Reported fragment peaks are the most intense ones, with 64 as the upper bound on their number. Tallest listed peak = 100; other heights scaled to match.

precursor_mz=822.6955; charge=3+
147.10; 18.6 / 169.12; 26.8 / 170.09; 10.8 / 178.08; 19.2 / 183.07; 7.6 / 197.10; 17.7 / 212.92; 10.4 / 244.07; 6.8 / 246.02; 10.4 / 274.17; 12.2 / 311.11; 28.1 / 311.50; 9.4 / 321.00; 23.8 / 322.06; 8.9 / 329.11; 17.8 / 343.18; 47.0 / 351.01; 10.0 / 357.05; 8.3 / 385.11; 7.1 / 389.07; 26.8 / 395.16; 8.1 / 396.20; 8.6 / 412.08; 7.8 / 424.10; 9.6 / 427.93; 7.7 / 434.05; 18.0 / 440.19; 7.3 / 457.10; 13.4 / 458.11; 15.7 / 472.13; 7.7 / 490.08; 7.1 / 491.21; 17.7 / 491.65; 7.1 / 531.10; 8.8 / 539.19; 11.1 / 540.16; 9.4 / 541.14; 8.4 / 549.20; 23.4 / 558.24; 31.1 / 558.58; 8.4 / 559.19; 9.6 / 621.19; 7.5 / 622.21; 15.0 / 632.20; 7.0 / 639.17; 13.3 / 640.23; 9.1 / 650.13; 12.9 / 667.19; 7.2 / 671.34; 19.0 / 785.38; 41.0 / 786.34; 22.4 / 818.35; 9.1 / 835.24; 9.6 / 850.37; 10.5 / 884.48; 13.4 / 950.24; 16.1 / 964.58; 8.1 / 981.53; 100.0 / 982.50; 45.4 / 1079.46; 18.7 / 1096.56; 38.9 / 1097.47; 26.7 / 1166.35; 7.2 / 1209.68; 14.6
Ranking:
- C[+57.0215]C[+57.0215]LDTC[+57.0215]GTEC[+57.0215]LDPVNITNPVK: 0.99
Modified residues: carbamidomethylation on C1, carbamidomethylation on C2, carbamidomethylation on C6 and carbamidomethylation on C10
Precursor mass error: -2.0 ppm
Matched intensity: 53%
Bonds covered: 13 of 20
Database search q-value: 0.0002
Neutral mass: 2465.065 Da
Fragment assignments: y1+ 147.10; y2+ 246.02; b2+ 321.00; y3+ 343.18; y4-NH3+ 440.19; y4+ 457.10; y9++ 491.21; b4-H2O+ 531.10; y5+ 558.24; a5+ 622.21; b5-H2O+ 632.20; b5+ 650.13; y6+ 671.34; y7+ 785.38; y7+ iso1 786.34; y8+ 884.48; b8-H2O+ 950.24; y9+ 981.53; y9+ iso1 982.50; y10+ 1096.56; y10+ iso1 1097.47; y11+ 1209.68

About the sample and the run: The peptides come from proteins digested with trypsin. Fragmentation was done with HCD. Fragments were measured at unit resolution, so match them within 0.5 m/z.